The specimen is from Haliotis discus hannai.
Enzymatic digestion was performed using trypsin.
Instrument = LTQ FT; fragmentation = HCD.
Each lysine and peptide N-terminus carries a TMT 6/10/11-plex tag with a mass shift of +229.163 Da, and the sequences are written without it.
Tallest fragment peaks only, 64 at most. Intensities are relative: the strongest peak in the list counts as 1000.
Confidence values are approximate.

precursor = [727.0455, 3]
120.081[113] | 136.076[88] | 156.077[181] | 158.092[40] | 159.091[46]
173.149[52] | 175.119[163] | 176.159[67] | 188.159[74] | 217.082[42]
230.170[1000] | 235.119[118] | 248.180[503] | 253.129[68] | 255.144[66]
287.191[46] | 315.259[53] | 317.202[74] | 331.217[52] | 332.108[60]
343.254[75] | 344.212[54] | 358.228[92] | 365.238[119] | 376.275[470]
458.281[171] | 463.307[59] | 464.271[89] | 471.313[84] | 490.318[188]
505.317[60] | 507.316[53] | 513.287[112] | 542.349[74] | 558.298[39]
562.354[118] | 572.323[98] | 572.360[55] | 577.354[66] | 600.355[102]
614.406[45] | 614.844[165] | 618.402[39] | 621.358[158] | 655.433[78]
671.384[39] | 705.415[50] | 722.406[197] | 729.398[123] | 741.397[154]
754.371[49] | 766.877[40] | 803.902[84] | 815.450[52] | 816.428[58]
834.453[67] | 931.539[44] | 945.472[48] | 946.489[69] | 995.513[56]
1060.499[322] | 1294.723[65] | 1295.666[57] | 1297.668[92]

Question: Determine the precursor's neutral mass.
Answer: 2178.115 Da, which is the difference m/z − 1.00728 multiplied by 3.

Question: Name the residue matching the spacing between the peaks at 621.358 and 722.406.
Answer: Spacing 101.048 -> threonine (T), residue mass 101.048.

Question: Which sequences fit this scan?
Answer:
- QIEESEDVANLTMNK [99%]

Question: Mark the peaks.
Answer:
230.17	cleaved tag
332.11	internal-SED
358.23	b1
376.28	y1
471.31	b2
490.32	y2
572.36	a3
600.36	b3
621.36	y3
722.41	y4
729.40	b4
816.43	b5
945.47	b6
1060.50	b7

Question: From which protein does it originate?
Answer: Paramyosin (A0A286QYA2), residues 804 to 818.

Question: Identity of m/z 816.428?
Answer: The peak at m/z 816.428 is b5: the first 5 residues (QIEES), charge 1+.